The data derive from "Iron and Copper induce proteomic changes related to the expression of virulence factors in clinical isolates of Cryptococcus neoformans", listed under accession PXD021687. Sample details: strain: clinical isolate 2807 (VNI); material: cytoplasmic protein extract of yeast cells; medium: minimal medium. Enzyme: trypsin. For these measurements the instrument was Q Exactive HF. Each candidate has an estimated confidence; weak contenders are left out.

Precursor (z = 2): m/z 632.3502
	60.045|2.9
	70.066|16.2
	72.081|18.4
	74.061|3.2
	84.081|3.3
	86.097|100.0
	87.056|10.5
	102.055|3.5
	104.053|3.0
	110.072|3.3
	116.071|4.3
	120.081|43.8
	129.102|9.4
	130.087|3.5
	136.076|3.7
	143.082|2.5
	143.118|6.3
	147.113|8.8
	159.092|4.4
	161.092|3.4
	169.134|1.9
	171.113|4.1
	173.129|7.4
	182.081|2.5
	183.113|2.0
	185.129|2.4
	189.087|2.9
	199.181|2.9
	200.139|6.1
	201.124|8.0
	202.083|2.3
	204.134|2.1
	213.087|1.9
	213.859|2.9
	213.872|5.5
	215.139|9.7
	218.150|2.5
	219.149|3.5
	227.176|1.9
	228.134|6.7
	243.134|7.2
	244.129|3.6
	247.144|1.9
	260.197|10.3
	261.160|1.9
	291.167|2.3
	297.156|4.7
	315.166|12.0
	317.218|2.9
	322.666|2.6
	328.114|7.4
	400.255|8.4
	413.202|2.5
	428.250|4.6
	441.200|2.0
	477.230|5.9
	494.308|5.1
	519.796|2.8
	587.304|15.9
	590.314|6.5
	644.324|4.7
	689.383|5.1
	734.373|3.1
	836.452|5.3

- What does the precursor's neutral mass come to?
  The expression (m/z − 1.00728) × 2 evaluates to 1262.686 Da.

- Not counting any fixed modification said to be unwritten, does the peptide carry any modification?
  Nope.

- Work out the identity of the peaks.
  {"immonium S": 60.05, "immonium V": 72.08, "immonium K-NH3": 84.08, "immonium L/I": 86.10, "immonium N": 87.06, "immonium E": 102.06, "immonium F": 120.08, "y1-H2O": 129.10, "y1-NH3": 130.09, "internal-IG-CO": 143.12, "y1": 147.11, "internal-IG": 171.11, "a2": 173.13, "b2-H2O": 183.11, "internal-NI-CO": 200.14, "b2": 201.12, "internal-SN": 202.08, "internal-FV-CO": 219.15, "internal-NI": 228.13, "internal-FV": 247.14, "internal-IF": 261.16, "y3": 291.17, "b3-H2O": 297.16, "b3": 315.17, "a4": 400.26, "b4": 428.25, "y5": 477.23, "y6": 590.31, "y7": 689.38, "y8": 836.45}

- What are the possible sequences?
  LSNIFVIGEGSK
Assignment confidence: 99%

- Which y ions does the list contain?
  y1, y3, y5, y6, y7 and y8.

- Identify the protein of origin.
  40S ribosomal protein S4 (CNAG_00640, J9VF99), residues 222 to 233.

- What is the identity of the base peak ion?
  Identity of m/z 86.097: immonium L/I - the immonium ion of leucine or isoleucine.